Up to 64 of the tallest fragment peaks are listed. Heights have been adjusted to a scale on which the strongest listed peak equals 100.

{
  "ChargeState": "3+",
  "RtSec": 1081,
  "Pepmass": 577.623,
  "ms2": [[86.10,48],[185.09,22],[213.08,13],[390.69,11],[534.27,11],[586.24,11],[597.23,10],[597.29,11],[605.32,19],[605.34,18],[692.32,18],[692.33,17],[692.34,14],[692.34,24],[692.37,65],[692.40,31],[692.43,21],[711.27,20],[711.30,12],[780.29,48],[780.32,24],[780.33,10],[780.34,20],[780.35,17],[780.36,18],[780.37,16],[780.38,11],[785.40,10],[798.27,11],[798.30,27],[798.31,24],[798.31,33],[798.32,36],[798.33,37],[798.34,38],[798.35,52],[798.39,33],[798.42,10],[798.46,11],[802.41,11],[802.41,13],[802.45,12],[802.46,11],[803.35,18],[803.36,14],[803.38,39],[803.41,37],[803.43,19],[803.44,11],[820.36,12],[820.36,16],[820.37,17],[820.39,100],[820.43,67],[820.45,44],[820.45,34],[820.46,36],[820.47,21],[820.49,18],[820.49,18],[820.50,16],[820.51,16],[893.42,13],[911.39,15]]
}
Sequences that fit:
1. DPPSEANSIQSANATTK (confidence 99%)
Molecular formula: C70H115N21O30 | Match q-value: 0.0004 | Order taken from the database: D1-P2, P3-A6, N13-K17
Peak annotations: 534.27 y5, 605.32 y6, 692.34 y7, 820.43 y8, 213.08 b2, 597.23 b6, 711.30 b7, 798.33 b8, 911.39 b9, 802.41 y8-H2O, 803.38 y8-NH3, 780.32 b8-H2O, 893.42 b9-H2O, 185.09 a2, 586.24 internal PSEANS, 86.10 immonium L/I

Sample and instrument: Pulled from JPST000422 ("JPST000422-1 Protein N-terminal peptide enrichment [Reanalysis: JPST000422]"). Experimental condition: run type: fraction series; organism: Homo sapiens; strain: HEK293T; material: cells; extract: TrypN digest, SCX salt gradient fractionation; fraction: SCX fraction 16. Protease for the digest: trypsin. The mass spectrometer used for acquisition was Orbitrap Fusion Lumos.